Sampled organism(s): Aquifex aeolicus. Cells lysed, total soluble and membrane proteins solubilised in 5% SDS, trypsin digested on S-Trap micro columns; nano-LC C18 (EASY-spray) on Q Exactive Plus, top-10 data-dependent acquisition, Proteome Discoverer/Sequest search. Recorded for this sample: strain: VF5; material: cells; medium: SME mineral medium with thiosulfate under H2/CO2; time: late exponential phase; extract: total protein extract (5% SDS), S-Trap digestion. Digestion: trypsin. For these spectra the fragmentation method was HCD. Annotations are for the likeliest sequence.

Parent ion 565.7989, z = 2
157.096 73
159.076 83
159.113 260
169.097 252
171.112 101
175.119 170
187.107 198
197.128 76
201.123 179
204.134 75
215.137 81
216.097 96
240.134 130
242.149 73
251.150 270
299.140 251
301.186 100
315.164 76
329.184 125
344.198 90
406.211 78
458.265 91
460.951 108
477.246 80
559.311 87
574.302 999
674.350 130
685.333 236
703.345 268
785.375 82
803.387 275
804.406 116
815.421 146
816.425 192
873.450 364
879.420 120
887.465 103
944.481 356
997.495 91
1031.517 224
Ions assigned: 574.302 -> y5 | 873.450 -> y8 | 944.481 -> y9 | 703.345 -> y6 | 159.113 -> a2 | 169.097 -> b2-H2O | 685.333 -> y6-H2O | 1031.517 -> y10 | 187.107 -> b2 | 816.425 -> y7 | 240.134 -> b3-H2O | 329.184 -> SAGL internal | 171.112 -> GL internal | 216.097 -> SAG internal | 159.076 -> SA internal | 477.246 -> y4 | 406.211 -> y3 | 315.164 -> b4 | 242.149 -> AGL internal
ID: VSAGLEPAC[+57.0215]VK
Estimated probability: 99%
PTMs: carbamidomethylation on C9 | Chemical formula: C48H83N13O16S | Intensity explained: 61% | Backbone bonds with an ion: 8 of 10 | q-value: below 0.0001 | Protein match: Formate dehydrogenase beta subunit (fdoH, O67147) | Protein's organism: Aquifex aeolicus | Residues the ladder does not order: C9-K11